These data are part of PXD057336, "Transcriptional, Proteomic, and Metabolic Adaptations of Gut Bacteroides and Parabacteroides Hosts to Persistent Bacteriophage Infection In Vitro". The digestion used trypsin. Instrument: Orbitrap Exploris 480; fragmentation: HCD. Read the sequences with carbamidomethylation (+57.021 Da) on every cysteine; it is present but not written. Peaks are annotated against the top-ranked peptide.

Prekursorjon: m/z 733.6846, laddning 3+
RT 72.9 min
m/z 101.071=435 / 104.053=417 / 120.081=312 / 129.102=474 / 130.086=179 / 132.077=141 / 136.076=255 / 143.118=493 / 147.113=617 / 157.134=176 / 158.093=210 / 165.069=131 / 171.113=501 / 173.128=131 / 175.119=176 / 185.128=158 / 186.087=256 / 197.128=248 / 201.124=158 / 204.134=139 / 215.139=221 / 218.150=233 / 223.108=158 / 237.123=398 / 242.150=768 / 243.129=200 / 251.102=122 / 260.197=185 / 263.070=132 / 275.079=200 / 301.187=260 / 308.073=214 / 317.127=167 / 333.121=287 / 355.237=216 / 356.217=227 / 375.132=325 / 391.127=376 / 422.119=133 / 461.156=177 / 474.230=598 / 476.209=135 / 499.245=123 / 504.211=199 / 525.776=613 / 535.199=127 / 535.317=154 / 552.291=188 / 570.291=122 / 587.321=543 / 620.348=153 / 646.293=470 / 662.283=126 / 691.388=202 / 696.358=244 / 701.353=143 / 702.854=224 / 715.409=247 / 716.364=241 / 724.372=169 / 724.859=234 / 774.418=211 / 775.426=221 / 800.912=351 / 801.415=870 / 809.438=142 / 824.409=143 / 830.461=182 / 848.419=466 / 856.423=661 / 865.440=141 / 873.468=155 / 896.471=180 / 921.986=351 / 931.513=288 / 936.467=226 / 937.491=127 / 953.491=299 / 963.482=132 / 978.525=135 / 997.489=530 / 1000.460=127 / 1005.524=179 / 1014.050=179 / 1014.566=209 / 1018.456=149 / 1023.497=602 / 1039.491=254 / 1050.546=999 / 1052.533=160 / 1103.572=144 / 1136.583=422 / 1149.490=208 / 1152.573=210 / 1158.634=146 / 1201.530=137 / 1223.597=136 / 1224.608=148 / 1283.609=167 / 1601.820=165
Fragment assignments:
ion	m/z
y1	147.113
y2	218.150
y6	696.358
y7	809.438
y8	896.471
y9	953.491
y10	1050.546
y10²⁺	525.776
y16²⁺	848.419
b2	263.070
b3	391.127
b4	504.211
b9	1018.456
b10	1149.490
y1-H2O	129.102
y1-NH3	130.086
y2-NH3	201.124
y9-NH3	936.467
imm Q	101.071
imm M	104.053
imm Y	136.076
Rank 1: M[+15.9949]DQIPSKDSMPGSLYSDLAK
Reliability: confident, 99%
PTMs: oxidation on M1
Formula: C93H151N23O34S2
Precursor mass error: +3.8 ppm
Bonds covered: 11 of 19
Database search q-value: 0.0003